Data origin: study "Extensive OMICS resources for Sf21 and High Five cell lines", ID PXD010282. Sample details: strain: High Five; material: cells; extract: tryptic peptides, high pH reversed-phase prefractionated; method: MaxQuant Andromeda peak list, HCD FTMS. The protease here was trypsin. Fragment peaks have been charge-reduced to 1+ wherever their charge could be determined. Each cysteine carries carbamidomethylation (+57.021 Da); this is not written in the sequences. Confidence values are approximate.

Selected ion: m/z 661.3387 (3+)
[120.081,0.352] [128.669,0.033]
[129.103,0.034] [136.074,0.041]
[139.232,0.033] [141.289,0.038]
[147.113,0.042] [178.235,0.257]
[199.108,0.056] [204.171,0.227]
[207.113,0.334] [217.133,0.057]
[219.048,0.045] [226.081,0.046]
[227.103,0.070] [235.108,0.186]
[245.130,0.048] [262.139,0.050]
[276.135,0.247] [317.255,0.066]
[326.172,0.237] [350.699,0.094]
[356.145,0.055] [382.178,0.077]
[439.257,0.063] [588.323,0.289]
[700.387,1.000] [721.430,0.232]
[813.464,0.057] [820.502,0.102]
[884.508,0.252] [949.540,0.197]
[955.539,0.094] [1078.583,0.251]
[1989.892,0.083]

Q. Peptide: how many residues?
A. Number of residues: 17.

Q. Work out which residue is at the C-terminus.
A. Lysine, K.

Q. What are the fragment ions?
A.
y(6): 700.387
immonium F: 120.081
a(2): 207.113
y(8): 884.508
int(FQ): 276.135
int(IPD): 326.172
b(2): 235.108
y(6)^2: 350.699
y(9): 955.539
b(3): 382.178
int(IPDL): 439.257
y(7): 813.464
y(2): 262.139
y(1): 147.113
y(1)-18: 129.103

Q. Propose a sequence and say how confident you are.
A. SFFQFQNQAAIPDLIDK (confidence 0.99)